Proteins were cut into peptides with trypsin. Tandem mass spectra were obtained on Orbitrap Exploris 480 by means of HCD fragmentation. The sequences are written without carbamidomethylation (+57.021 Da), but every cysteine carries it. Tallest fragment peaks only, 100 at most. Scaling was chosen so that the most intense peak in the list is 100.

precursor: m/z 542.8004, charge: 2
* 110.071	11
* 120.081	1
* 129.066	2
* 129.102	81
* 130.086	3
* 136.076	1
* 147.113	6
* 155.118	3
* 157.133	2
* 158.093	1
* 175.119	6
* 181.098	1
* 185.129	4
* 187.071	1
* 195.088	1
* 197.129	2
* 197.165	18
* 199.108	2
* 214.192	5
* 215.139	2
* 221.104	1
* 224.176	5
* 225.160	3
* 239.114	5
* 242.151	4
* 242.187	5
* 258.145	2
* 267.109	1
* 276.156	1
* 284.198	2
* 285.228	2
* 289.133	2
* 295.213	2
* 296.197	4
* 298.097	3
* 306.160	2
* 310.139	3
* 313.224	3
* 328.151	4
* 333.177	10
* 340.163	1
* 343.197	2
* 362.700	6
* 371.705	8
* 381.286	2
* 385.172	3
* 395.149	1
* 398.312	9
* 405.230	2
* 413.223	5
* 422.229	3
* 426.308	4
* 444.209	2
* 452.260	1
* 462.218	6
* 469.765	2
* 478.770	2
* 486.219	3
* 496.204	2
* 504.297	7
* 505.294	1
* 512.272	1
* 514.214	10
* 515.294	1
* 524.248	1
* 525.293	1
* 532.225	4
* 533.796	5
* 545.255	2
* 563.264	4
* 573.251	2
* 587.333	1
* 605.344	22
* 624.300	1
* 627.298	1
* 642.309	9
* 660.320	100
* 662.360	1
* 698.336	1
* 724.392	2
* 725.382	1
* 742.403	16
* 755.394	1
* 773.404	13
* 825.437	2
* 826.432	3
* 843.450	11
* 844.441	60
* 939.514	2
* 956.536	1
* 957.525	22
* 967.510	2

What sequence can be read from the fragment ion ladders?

Precursor record: m/z 542.8004 | charge 2+ | neutral mass 1083.586 Da.

y ladder as read from the C-terminus, with water plus a proton (19.018) as the base:
y1 175.119: +156.101 = R
y2 306.160: +131.041 = M
y3 405.230: +99.070 = V
y4 504.297: +99.067 = V
y5 605.344: +101.047 = T
y6 742.403: +137.059 = H
y7 843.450: +101.047 = T
y8 956.536: +113.086 = L/I
Difference between MH+ and the last y ion: 128.06 = a gap that fits Q, or A + G (order open)

b ions, from the N-terminus, starting at a proton (1.007):
b? 129.066: +128.059 = a gap that fits Q, or A + G (order open)
b? 242.151: +113.085 = L/I
b? 343.197: +101.046 = T

What the steps support is [128.059 Da]LTHTVVMR; they leave the rest open. I and L are not distinguished.

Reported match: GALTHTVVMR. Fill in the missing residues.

Gap 128.059 -> GA (128.059)
Whole peptide: calculated 1083.586 Da, measured 1083.586.

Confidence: 99%
Peak identities: 110.071 [imm. H], 129.066 [b2], 158.093 [y1-NH3], 175.119 [y1], 242.151 [b3], 289.133 [y2-NH3], 306.160 [y2], 340.163 [internal THT], 343.197 [b4], 362.700 [y6-H2O^2], 371.705 [y6^2], 405.230 [y3], 413.223 [y7-H2O^2], 422.229 [y7^2], 469.765 [y8-H2O^2], 478.770 [y8^2], 504.297 [y4], 533.796 [precursor-H2O^2], 587.333 [y5-H2O], 605.344 [y5], 662.360 [b7-H2O], 724.392 [y6-H2O], 725.382 [y6-NH3], 742.403 [y6], 825.437 [y7-H2O], 826.432 [y7-NH3], 843.450 [y7], 939.514 [y8-NH3], 956.536 [y8]